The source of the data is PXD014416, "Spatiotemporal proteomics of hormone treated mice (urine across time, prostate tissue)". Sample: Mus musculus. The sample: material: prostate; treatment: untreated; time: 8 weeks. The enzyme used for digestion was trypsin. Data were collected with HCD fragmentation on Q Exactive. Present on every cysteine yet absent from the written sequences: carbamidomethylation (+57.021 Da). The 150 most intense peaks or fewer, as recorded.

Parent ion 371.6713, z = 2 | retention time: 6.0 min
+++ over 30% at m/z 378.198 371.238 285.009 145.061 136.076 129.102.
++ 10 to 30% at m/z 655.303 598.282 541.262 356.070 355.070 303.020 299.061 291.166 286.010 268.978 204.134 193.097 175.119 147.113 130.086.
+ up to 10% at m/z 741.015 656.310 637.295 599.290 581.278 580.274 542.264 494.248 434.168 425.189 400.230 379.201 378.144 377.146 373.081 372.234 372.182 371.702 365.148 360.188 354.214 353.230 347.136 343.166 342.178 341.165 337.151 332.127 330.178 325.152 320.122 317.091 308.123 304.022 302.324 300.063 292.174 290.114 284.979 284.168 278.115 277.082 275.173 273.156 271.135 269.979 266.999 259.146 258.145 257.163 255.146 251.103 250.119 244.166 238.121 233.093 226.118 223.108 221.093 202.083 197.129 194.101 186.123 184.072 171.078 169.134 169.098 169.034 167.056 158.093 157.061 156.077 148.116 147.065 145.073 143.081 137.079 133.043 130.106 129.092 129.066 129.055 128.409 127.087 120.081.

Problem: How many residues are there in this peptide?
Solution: A total of 8 residues.

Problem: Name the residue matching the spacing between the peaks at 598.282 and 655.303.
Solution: For a gap of 57.021, the match is glycine (G), with residue mass 57.021.

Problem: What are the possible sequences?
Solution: SGGYSSGK - 99%

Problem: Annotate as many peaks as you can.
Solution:
y1: 147.11
y2: 204.13
y3: 291.17
y4: 378.20
y5: 541.26
y5^2+: 271.14
y6: 598.28
y7: 655.30
b2: 145.06
b3: 202.08
b4: 365.15
y1-H2O: 129.10
y1-NH3: 130.09
y2-H2O: 186.12
y3-H2O: 273.16
y4-H2O: 360.19
y6-H2O: 580.27
y7-H2O: 637.30
b3-H2O: 184.07
b4-H2O: 347.14
b5-H2O: 434.17
a4: 337.15
int GY-CO: 193.10
int GY: 221.09
int YS-CO: 223.11
int YS-H2O: 233.09
int YS: 251.10
int GGY: 278.12
int GYS-H2O: 290.11
int GYS: 308.12
Y immonium: 136.08
y1-H2O isotope: 130.11
Y immonium isotope: 137.08
y1 isotope: 148.12
int GY-CO isotope: 194.10
y4 isotope: 379.20
y5 isotope: 542.26
y6 isotope: 599.29
y7 isotope: 656.31

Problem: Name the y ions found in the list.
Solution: y1, y2, y3, y4, y5, y6 and y7.

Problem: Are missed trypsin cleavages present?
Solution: It has none.

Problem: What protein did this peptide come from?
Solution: Protein disulfide-isomerase A6 (Pdia6, Q922R8), residues 143 to 150.